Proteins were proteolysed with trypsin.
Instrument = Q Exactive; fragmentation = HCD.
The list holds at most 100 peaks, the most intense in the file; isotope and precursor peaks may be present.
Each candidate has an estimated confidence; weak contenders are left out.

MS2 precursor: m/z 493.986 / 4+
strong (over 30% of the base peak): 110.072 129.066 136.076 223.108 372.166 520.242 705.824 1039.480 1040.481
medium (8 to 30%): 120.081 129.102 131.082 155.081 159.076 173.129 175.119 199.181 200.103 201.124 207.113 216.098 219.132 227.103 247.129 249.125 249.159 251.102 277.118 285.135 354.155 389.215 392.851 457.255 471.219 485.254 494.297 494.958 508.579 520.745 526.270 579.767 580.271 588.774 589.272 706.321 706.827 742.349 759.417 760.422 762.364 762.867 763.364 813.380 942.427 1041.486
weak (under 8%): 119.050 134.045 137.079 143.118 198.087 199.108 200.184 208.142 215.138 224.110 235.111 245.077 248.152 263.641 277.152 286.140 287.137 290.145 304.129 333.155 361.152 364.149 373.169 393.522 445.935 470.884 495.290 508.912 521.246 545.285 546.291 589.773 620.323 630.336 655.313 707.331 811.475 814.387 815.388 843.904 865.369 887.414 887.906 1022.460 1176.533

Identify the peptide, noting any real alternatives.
{"AGASYISFHPEASEHVDR": "near certain"}

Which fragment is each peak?
1039.480 (y9), 136.076 (Imm-Y), 223.108 (int SY-CO), 110.072 (Imm-H), 129.066 (b2), 1040.481 (y9 iso1), 520.242 (y9²⁺), 705.824 (y12²⁺), 372.166 (int SFH), 762.364 (y13²⁺), 175.119 (y1), 588.774 (y10²⁺), 120.081 (Imm-F), 354.155 (int SFH-H2O), 706.321 (y12²⁺ iso1), 762.867 (y13²⁺ iso1), 813.380 (y7), 1041.486 (y9 iso2), 579.767 (y10-H2O²⁺), 251.102 (int SY), 508.579 (y13³⁺), 201.124 (int IS), 520.745 (y9²⁺ iso1), 526.270 (y4), 285.135 (int FH), 589.272 (y10²⁺ iso1), 485.254 (int ISFH), 200.103 (b3), 763.364 (y13²⁺ iso2), 216.098 (int GAS), 392.851 (y10³⁺), 173.129 (int IS-CO), 706.827 (y12²⁺ iso2), 942.427 (y8), 389.215 (y3), 159.076 (int AS), 471.219 (y12³⁺ iso1), 227.103 (int PE), 580.271 (y10-H2O²⁺ iso1), 131.082 (int AS-CO), 742.349 (y6), 470.884 (y12³⁺), 263.641 (y4²⁺), 224.110 (int SY-CO iso1), 287.137 (b4), 373.169 (int SFH iso1), 508.912 (y13³⁺ iso1), 843.904 (y14²⁺), 198.087 (int GAS-H2O), 814.387 (y7 iso1), 199.108 (int PE-CO), 589.773 (y10²⁺ iso2), 137.079 (Imm-Y iso1), 707.331 (y12²⁺ iso3), 290.145 (y2), 887.414 (y15²⁺), 521.246 (y9²⁺ iso2), 1022.460 (y9-NH3), 655.313 (y5), 1176.533 (y10), 815.388 (y7 iso2)

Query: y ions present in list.
y1, y2, y3, y4, y5, y6, y7, y8, y9, y10, y12, y13, y14 and y15.